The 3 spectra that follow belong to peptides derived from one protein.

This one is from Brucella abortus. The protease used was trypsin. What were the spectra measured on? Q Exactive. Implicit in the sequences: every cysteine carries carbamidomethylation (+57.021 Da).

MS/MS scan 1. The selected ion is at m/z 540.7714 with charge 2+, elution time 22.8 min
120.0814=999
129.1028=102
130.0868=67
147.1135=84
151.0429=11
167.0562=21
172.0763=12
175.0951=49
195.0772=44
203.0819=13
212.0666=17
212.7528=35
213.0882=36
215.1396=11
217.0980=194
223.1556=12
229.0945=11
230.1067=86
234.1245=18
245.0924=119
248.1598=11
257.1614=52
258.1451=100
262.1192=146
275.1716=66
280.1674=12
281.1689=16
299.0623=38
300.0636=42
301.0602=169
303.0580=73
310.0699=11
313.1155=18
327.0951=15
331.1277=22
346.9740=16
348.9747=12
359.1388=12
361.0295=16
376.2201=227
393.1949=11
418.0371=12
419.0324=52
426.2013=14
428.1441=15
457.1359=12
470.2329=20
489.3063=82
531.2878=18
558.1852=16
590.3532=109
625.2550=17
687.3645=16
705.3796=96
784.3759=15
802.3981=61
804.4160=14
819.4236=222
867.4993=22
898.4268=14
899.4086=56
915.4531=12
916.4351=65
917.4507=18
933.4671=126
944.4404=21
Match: FNNDTLTQK [confident]
Labelled peaks:
- y1+, 147.11
- y2+, 275.17
- y3+, 376.22
- y4+, 489.31
- y5+, 590.35
- y6+, 705.38
- y7+, 819.42
- y8+, 933.47
- b2+, 262.12
- y1-H2O+, 129.10
- y1-NH3+, 130.09
- y2-H2O+, 257.16
- y2-NH3+, 258.15
- y6-H2O+, 687.36
- y7-NH3+, 802.40
- y8-H2O+, 915.45
- y8-NH3+, 916.44
- b2-NH3+, 245.09
- b3-NH3+, 359.14
- a2+, 234.12
- internal TL, 215.14
- internal NN, 229.09
- internal NDT-H2O, 313.12
- internal NDT, 331.13
- immonium F, 120.08

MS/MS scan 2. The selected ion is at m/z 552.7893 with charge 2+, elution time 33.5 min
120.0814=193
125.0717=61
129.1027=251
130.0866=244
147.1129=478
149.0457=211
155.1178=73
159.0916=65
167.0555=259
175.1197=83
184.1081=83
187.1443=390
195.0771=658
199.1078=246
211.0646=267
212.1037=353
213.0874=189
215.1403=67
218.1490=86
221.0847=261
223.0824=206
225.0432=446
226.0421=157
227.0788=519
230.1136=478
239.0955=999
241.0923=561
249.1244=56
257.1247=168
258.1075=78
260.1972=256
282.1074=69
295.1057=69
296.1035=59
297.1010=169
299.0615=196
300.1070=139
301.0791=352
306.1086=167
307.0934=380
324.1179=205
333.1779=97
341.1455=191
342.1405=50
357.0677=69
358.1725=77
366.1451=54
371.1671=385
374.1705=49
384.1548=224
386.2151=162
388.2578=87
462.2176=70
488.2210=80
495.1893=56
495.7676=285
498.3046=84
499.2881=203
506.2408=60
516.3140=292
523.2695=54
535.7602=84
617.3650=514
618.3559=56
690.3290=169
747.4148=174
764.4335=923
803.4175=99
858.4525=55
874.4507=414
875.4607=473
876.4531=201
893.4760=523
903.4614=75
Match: NPEFTQQLK [confident]
Labelled peaks:
- y1+, 147.11
- y2+, 260.20
- y3+, 388.26
- y4+, 516.31
- y5+, 617.37
- y6+, 764.43
- y7+, 893.48
- y8++, 495.77
- b2+, 212.10
- b3+, 341.15
- b4+, 488.22
- y1-H2O+, 129.10
- y1-NH3+, 130.09
- y4-H2O+, 498.30
- y4-NH3+, 499.29
- y6-NH3+, 747.41
- y7-H2O+, 875.46
- y7-NH3+, 876.45
- b2-NH3+, 195.08
- b3-NH3+, 324.12
- a2+, 184.11
- internal TQQ, 358.17
- internal PEF, 374.17
- immonium F, 120.08

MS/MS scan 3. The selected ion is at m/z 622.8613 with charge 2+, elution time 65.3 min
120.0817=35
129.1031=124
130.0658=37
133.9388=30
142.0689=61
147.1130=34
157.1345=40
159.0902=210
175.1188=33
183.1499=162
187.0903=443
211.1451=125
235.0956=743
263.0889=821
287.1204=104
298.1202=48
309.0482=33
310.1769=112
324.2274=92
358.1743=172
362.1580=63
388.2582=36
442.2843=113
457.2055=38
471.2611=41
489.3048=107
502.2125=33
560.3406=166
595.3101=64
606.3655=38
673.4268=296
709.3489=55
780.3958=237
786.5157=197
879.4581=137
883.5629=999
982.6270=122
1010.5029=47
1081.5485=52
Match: MMVPLLATQLK [confident]
Labelled peaks:
- y1+, 147.11
- y3+, 388.26
- y4+, 489.30
- y5+, 560.34
- y6+, 673.43
- y7+, 786.52
- y8+, 883.56
- y8++, 442.28
- y9+, 982.63
- b2+, 263.09
- b3+, 362.16
- y1-H2O+, 129.10
- a2+, 235.10
- internal PL-CO, 183.15
- internal PL, 211.15
- internal PLL, 324.23

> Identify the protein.
DUF945 domain-containing protein (BruAb1_0769, Q57DZ7).

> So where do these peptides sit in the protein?
FNNDTLTQK (298-306), MMVPLLATQLK (328-338), NPEFTQQLK (339-347).

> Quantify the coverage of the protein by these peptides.
29 of 398 residues; coverage 7%.